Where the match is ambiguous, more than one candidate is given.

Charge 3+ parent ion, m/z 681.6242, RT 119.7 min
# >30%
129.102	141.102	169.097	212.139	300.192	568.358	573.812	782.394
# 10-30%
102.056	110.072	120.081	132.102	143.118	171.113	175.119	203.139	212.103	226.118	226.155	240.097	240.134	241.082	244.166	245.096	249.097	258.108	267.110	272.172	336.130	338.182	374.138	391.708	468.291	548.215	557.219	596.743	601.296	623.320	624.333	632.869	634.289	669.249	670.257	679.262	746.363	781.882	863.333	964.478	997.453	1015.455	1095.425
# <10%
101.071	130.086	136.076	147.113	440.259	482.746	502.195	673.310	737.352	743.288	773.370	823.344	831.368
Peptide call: EHS(ph)PRPAEEPM(ox)EQEPAL
Certainty: 0.90
Other contenders: n/a
Modified residues: phosphorylation on S3 and oxidation on M11; Explained intensity: 32%; Backbone bonds with an ion: 6 of 16; Taxon: Homo sapiens; Measured neutral mass: 2041.851 Da
Fragment ions: y3+ at 300.192, a1+ at 102.056, imm(H) at 110.072, y1+ at 132.102, b11-H2O++ at 670.257, b2+ at 267.110, b9-H2O+ at 1095.425, b9-H2O++ at 548.215, b2-H2O+ at 249.097, b5-H2O+ at 669.249, y2+ at 203.139, b9-H3PO4+ at 1015.455, b11++ at 679.262, b14-H2O++ at 863.333, internal-EPM(ox) at 374.138, b10-H2O++ at 596.743, b9++ at 557.219, b3-H3PO4+ at 336.130, imm(Q) at 101.071, b14-H3PO4++ at 823.344, internal-PM(ox)EQ at 502.195

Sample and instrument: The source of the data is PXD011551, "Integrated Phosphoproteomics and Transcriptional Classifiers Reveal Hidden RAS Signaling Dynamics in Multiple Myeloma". The sample material stems from Homo sapiens. Sample conditions: health: multiple myeloma; strain: MM.1S; extract: phosphopeptide enrichment (Fe3+-IMAC). The digesting enzyme was trypsin. Instrument used: Q Exactive Plus. Fragmentation used: HCD.